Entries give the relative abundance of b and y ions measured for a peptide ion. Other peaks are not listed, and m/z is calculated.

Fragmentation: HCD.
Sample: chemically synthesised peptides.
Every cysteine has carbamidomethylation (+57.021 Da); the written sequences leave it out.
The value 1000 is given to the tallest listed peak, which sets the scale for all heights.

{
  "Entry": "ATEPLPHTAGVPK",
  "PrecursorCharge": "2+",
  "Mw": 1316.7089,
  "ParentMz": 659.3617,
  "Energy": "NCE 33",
  "mzs": [147.113,173.092,244.166,302.135,343.234,355.203,399.187,400.255,403.730,460.272,471.293,508.798,512.271,572.340,573.319,623.843,709.399,746.383,806.452,847.431,918.468,919.536,975.489,1016.589,1074.558,1145.631],
  "intensities": [176,192,984,40,13,82,56,45,557,56,65,340,33,161,42,12,84,13,1000,32,17,68,113,562,246,35],
  "assignment": ["y1","b2","y2","b3","y3","y7 2+","b4","y4","y8 2+","y9 2+","y5","y10 2+","b5","y6","y11 2+","y12 2+","y7","b7","y8","b8","b9","y9","b10","y10","b11","y11"]
}

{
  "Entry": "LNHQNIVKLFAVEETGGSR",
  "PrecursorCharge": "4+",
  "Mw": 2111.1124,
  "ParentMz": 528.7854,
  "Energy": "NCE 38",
  "mzs": [175.119,188.601,228.134,239.124,262.151,304.151,319.172,360.693,365.193,376.194,474.275,477.242,493.252,530.817,604.351,606.284,607.295,639.870,689.404,720.379,735.327,819.447,947.542,1060.626],
  "intensities": [185,11,46,78,67,10,213,23,145,1000,43,687,140,64,28,375,344,29,9,299,170,361,35,7],
  "assignment": ["y1","y4 2+","b2","y5 2+","y2","b5 2+","y3","b6 2+","b3","y4","b8 2+","y5","b4","b9 2+","b10 2+","y6","b5","b11 2+","b12 2+","b6","y7","b7","b8","b9"]
}

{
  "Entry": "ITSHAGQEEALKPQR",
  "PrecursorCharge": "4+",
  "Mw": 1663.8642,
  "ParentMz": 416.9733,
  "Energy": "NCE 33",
  "mzs": [175.119,200.619,215.139,220.119,264.666,356.727,400.230,421.248,455.241,484.251,485.769,517.934,528.325,549.799,578.309,613.828,641.409,682.357,712.446,841.489,970.532,1024.469],
  "intensities": [243,29,48,26,93,168,1000,124,821,286,59,702,353,40,342,509,199,151,155,81,41,40],
  "assignment": ["y1","y3 2+","b2","b4 2+","y4 2+","y6 2+","y3","y7 2+","y12 3+","y13 3+","y8 2+","y14 3+","y4","y9 2+","y10 2+","y11 2+","y5","y12 2+","y6","y7","y8","b10"]
}

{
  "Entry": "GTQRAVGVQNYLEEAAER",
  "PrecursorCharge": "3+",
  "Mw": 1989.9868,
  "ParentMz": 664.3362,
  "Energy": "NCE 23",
  "mzs": [175.119,304.162,375.199,385.219,409.206,446.236,449.249,490.738,506.270,514.273,547.759,575.278,587.802,611.789,613.342,644.344,670.363,704.321,708.865,769.432,773.386,808.905,817.405,897.490,980.468,1011.533,1094.511,1174.596,1222.570],
  "intensities": [40,46,204,55,43,214,144,35,225,49,38,456,929,221,326,152,123,993,141,339,41,96,1000,211,232,161,246,99,46],
  "assignment": ["y1","y2","y3","b8 2+","y7 2+","y4","b9 2+","y8 2+","b10 2+","b5","y9 2+","y5","b11 2+","y10 2+","b6","b12 2+","b7","y6","b13 2+","b8","b14 2+","b15 2+","y7","b9","y8","b10","y9","b11","y10"]
}

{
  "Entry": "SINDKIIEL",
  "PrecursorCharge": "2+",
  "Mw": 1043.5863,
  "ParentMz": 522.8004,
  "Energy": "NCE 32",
  "mzs": [132.102,201.123,261.145,315.166,374.229,430.193,558.288,615.408,671.372,730.435,784.456,844.477,913.499],
  "intensities": [888,689,138,121,36,208,324,127,1000,141,403,715,213],
  "assignment": ["y1","b2","y2","b3","y3","b4","b5","y5","b6","y6","b7","y7","b8"]
}

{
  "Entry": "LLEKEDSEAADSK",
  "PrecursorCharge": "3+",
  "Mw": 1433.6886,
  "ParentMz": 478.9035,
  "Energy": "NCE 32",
  "mzs": [147.113,210.608,227.175,234.145,246.127,349.172,356.218,420.209,472.732,484.313,491.246,540.246,604.768,613.356,620.289,661.310,707.321,728.383,815.415,822.348,944.457,951.390,1015.494,1079.485,1208.528],
  "intensities": [133,5,219,1000,22,264,24,309,8,7,562,381,264,26,145,325,203,62,56,257,60,427,14,88,5],
  "assignment": ["y1","y4 2+","b2","y2","y5 2+","y3","b3","y4","b8 2+","b4","y5","y10 2+","y11 2+","b5","y6","y12 2+","y7","b6","b7","y8","b8","y9","b9","y10","y11"]
}